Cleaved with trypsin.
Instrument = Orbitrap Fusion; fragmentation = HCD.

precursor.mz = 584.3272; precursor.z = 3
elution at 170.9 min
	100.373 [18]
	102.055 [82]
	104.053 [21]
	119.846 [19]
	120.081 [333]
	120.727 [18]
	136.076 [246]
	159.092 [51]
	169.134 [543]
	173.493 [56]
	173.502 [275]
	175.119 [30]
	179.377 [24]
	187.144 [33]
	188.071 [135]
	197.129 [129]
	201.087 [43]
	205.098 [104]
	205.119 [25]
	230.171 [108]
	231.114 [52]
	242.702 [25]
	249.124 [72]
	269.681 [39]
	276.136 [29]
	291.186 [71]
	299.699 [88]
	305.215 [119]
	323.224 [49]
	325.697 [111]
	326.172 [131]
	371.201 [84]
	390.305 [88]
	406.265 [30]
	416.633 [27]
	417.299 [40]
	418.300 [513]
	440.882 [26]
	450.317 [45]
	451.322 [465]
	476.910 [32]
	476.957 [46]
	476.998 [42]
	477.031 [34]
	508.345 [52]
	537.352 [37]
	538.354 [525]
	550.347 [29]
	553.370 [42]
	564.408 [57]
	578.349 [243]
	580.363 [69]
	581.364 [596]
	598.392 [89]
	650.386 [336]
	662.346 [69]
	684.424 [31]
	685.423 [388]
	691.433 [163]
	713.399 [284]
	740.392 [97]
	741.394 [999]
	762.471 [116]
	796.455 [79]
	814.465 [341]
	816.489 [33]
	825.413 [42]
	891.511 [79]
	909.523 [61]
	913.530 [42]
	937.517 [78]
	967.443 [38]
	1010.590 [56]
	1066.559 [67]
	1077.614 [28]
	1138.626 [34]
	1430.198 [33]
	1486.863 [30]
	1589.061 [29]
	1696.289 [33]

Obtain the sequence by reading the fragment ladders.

The precursor at m/z 584.3272, charge 3+, has a neutral mass of 1749.960 Da.

The y series is read from the C-terminus and starts from water plus a proton (19.018):
y1 451.322: +432.304 = K(+304.21)
y2 538.354: +87.032 = S
y3 685.423: +147.069 = F
y4 814.465: +129.042 = E
y5 913.530: +99.065 = V
y6 1010.590: +97.060 = P
Delta (MH+ - last y): 740.38 = a gap, not read here

b ions: N-terminus first, starting mass one proton (1.007):
b1 418.300: +417.293 = L/I with the terminal +304.21
b2 581.364: +163.064 = Y
b3 741.394: +160.030 = C(+57.02)
b5 937.517: +196.123 = maybe P + V; order not shown
b6 1066.559: +129.042 = E
Delta (MH+ - H2O - last b): 666.40 = a gap, not read here

We match the spectrum to (tmtpro)-LYC(cam)PVEFSK(tmtpro), calculated mass 1749.962 Da. The masses do not tell L from I, so that choice is not read from the ladders.

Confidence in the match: secure
Marked peaks: 451.32 [y1] | 538.35 [y2] | 269.68 [y2++] | 685.42 [y3] | 814.47 [y4] | 913.53 [y5] | 1010.59 [y6] | 418.30 [b1] | 581.36 [b2] | 741.39 [b3] | 937.52 [b5] | 1066.56 [b6] | 796.46 [y4-H2O] | 390.31 [a1] | 553.37 [a2] | 713.40 [a3] | 909.52 [a5] | 169.13 [internal-PV-CO] | 197.13 [internal-PV] | 326.17 [internal-PVE] | 102.06 [Imm-E] | 120.08 [Imm-F] | 136.08 [Imm-Y] | 305.22 [whole tag]